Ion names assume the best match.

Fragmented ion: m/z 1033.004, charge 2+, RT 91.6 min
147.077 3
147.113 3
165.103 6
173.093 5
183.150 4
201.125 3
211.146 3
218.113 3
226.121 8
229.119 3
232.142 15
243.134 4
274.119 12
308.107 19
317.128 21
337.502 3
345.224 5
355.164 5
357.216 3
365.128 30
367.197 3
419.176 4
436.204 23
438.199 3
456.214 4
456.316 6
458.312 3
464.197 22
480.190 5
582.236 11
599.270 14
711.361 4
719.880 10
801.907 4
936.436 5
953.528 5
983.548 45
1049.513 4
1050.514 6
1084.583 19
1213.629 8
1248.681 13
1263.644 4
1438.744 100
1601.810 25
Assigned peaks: 226.121 -> internal-PQ | 232.142 -> y2+ | 308.107 -> b2+ | 317.128 -> internal-C[Carbamidomethyl]GV | 345.224 -> y3+ | 355.164 -> internal-PQE | 365.128 -> b3+ | 436.204 -> a4+ | 458.312 -> y4+ | 464.197 -> b4+ | 480.190 -> internal-C[Carbamidomethyl]GVY | 711.361 -> y13-NH3++ | 719.880 -> y13++ | 983.548 -> y9+ | 1084.583 -> y10+ | 1213.629 -> y11+ | 1438.744 -> y13+ | 1601.810 -> y14+
Possible identities: {"FC[Carbamidomethyl]GVYPQETPGGWQLIGR": 0.99}
Elemental formula: C94H137N25O26S | Theoretical neutral mass: 2063.9887 Da | Share of listed intensity explained: 72% | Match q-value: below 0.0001 | Taxon: Paracoccus denitrificans | Residues the ladder does not order: F1-C2, P6-Q7, P10-Q14, G17-R18

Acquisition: Species sampled: Paracoccus denitrificans PD1222. Recorded for this sample: strain: PD1222; material: cells; time: mid-exponential phase; extract: SDS lysate, tryptic peptides (SP3). Proteolysis was carried out with trypsin. The instrument was Q Exactive.